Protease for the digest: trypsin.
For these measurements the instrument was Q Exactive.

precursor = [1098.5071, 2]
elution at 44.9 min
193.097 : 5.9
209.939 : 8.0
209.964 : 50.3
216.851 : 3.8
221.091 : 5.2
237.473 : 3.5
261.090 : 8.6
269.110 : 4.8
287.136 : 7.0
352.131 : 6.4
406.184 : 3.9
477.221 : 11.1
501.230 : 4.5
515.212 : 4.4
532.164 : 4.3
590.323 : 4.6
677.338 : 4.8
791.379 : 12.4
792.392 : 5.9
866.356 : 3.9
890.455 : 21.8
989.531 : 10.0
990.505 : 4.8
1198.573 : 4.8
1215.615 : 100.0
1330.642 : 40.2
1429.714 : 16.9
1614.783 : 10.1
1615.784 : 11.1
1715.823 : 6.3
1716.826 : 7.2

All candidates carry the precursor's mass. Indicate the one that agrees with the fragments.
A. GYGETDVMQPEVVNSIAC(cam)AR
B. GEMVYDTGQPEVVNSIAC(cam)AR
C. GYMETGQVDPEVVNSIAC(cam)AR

GYMETGQVDPEVVNSIAC(cam)AR (C).

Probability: 99%
Interpreted peaks: 193.10 [a2], 221.09 [b2], 261.09 [internal-ME], 287.14 [internal-TGQ], 352.13 [b3], 406.18 [y3], 477.22 [y4], 677.34 [y6], 791.38 [y7], 866.36 [b8], 890.46 [y8], 989.53 [y9], 1198.57 [y11-NH3], 1215.62 [y11], 1330.64 [y12], 1429.71 [y13], 1614.78 [y15], 1615.78 [y15 isotope], 1715.82 [y16], 1716.83 [y16 isotope]